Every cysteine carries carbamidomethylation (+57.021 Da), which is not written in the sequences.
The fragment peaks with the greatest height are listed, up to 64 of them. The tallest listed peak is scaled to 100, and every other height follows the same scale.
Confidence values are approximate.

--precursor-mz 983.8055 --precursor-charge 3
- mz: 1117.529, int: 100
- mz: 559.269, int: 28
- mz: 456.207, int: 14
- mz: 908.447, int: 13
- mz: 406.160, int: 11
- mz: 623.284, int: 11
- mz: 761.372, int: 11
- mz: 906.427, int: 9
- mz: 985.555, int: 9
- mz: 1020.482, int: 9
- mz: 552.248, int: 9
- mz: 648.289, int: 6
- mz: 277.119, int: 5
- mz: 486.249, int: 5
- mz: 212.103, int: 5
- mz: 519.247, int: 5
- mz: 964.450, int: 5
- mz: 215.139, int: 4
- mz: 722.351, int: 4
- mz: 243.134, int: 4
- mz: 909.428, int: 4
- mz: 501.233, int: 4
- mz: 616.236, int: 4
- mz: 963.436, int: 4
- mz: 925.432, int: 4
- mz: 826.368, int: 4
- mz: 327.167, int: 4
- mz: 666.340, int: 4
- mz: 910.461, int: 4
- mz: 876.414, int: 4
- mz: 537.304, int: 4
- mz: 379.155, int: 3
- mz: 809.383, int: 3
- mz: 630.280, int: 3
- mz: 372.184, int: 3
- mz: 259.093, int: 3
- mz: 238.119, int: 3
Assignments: [(212.103, "internal PGG"), (215.139, "a2"), (243.134, "b2"), (259.093, "internal EE"), (277.119, "internal FE"), (327.167, "internal PSAA"), (406.160, "internal FEE"), (456.207, "internal PSAAE"), (501.233, "b4-18"), (519.247, "b4"), (537.304, "internal PLPSAA"), (552.248, "y5"), (559.269, "y12^2"), (616.236, "internal PSAAEC"), (623.284, "y6"), (630.280, "b5-18"), (648.289, "b5"), (722.351, "y7"), (761.372, "b6"), (809.383, "y8"), (906.427, "y9"), (908.447, "b7"), (964.450, "y20-17^2"), (1020.482, "y11"), (1117.529, "y12")]
Best hit: EIFEELFPLPSAAECVPGGPSVACSSAK (90%)
Matched intensity: 85%; Backbone bonds with an ion: 12 of 27; Order taken from the database: E1-I2, F3-E4, P8-V16, C24-K28

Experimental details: Protease: trypsin. Fragmentation by HCD; spectra measured on Q Exactive HF.